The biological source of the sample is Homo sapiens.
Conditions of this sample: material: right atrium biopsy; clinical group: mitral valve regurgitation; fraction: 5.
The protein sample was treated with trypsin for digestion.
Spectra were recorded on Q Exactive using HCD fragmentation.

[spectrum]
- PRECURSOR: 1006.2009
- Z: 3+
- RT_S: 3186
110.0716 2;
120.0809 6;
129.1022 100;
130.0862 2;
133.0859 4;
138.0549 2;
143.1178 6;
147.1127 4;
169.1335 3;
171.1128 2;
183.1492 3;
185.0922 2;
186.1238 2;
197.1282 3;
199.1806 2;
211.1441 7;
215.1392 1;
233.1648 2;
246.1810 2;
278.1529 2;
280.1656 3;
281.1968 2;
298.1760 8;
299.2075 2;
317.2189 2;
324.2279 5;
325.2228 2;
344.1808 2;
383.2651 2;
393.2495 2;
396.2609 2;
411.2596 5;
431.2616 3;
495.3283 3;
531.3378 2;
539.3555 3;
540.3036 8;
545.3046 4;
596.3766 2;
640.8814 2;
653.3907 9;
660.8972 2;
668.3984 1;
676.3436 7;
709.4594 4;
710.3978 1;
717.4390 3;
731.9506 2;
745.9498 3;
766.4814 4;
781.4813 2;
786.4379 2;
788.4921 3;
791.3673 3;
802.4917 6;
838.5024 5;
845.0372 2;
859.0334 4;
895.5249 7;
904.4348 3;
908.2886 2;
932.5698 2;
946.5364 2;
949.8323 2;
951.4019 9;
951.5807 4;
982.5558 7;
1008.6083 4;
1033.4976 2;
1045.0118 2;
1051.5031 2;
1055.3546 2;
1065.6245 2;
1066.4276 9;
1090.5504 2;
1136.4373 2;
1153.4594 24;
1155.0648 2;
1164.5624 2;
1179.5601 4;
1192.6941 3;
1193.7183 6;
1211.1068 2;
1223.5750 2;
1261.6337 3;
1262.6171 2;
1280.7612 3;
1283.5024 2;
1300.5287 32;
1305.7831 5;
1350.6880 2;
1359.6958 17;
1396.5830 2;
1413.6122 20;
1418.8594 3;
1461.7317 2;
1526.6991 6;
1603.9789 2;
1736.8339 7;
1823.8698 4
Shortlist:
  GIKPVTLELGGKSPLIIFSDC(+57.02)DMNNAVK, 99%
Formula: C133H222N34O41S2; Explained intensity: 80%; Bonds covered: 25 of 27; From protein: 4-trimethylaminobutyraldehyde dehydrogenase (ALDH9A1, P49189); Position in protein: 247-274; Taxon: Homo sapiens; Order taken from the database: G1-I2, P14-L15
Fragment annotation:
y1-H2O 129.1022
y11 1300.5287
y10 1153.4594
y12 1413.6122
y25²⁺ 1359.6958
y9 1066.4276
y8 951.4019
PVTLEL internal 653.3907
PVTLE internal 540.3036
PVT internal 298.1760
PL internal 211.1441
y6 676.3436
y15 1736.8339
immonium F 120.0809
a2 143.1178
y13 1526.6991
b16²⁺ 802.4917
b12 1193.7183
PVTL internal 411.2596
PLI internal 324.2279
b8 838.5024
y1 147.1127
b9 951.5807
b10 1008.6083
y5 545.3046
b17²⁺ 859.0334
y16 1823.8698
b7 709.4594
y7 791.3673
PV-CO internal 169.1335
b15²⁺ 745.9498
PL-CO internal 183.1492
y4 431.2616
b13 1280.7612
y23²⁺ 1261.6337
b5 495.3283
PV internal 197.1282
PVT-H2O internal 280.1656
b6 596.3766
y2 246.1810
y3 317.2189
b2 171.1128
KPV internal 325.2228
y11-NH3 1283.5024
y1-NH3 130.0862
b11 1065.6245
b4 396.2609
b3-H2O 281.1968
b25²⁺ 1350.6880
b18²⁺ 932.5698
b3 299.2075
y22²⁺ 1211.1068
b16 1603.9789
SP internal 185.0922
b13²⁺ 640.8814
y12-NH3 1396.5830
y19²⁺ 1033.4976
y10-NH3 1136.4373
GK internal 186.1238
TLE internal 344.1808
TL internal 215.1392